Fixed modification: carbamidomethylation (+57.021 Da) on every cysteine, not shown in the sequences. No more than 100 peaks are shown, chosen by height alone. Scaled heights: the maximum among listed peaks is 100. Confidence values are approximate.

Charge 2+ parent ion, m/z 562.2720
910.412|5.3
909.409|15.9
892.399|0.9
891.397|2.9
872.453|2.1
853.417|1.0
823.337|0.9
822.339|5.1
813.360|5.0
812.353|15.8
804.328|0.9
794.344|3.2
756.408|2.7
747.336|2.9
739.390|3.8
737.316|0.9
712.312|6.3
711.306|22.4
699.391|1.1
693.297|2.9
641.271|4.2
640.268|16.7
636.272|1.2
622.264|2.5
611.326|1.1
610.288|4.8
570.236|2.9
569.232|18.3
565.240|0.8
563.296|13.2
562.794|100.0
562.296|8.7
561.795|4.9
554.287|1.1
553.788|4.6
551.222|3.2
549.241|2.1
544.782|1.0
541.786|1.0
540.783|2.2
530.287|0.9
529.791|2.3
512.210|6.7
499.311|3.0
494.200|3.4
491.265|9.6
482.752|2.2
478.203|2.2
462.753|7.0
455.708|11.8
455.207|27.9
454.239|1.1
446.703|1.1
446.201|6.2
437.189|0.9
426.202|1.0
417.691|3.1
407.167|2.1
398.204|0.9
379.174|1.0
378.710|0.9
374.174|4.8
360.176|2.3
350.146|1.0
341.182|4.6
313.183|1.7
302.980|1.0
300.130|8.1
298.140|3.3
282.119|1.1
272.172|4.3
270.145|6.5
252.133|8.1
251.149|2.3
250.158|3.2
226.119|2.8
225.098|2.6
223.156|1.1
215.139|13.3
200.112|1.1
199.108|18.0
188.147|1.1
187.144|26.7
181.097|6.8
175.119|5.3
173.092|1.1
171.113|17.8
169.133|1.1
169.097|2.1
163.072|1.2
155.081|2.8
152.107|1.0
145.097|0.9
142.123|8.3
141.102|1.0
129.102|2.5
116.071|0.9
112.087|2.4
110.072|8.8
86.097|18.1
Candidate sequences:
1. ITPTAAGPDHSG (99%)
Modified residues: none | Elemental formula: C47H74N14O18 | Precursor mass error: -1.0 ppm | Cleavages seen: 8 of 11 | Protein's organism: Frankia alni | Measured neutral mass: 1122.529 Da
Annotation: 163.072 is y2, 300.130 is y3, 512.210 is y5, 569.232 is y6, 640.268 is y7, 711.306 is y8, 812.353 is y9, 909.409 is y10, 455.207 is y10(2+), 215.139 is b2, 282.119 is y3-18, 494.200 is y5-18, 551.222 is y6-18, 622.264 is y7-18, 693.297 is y8-18, 794.344 is y9-18, 891.397 is y10-18, 446.201 is y10-18(2+), 187.144 is a2, 145.097 is int(TA-28), 155.081 is int(GP), 171.113 is int(TP-28), 173.092 is int(TA), 181.097 is int(TP-18), 199.108 is int(TP), 225.098 is int(HS), 226.119 is int(AGP), 252.133 is int(PTA-18), 270.145 is int(PTA), 341.182 is int(PTAA), 350.146 is int(PDH), 398.204 is int(PTAAG), 407.167 is int(GPDH), 86.097 is imm L/I, 110.072 is imm H, 188.147 is a2+i, 200.112 is int(TP)+i, 446.703 is y10-18(2+)+i, 455.708 is y10(2+)+i, 570.236 is y6+i, 641.271 is y7+i, 712.312 is y8+i, 813.360 is y9+i, 892.399 is y10-18+i, 910.412 is y10+i

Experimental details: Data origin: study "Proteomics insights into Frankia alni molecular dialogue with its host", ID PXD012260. Sample organism: Frankia alni ACN14a. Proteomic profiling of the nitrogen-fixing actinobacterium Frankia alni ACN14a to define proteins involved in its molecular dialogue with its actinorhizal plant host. Experimental condition: strain: ACN14a. Proteolytic enzyme: trypsin. Mass spectrometer used: Q Exactive.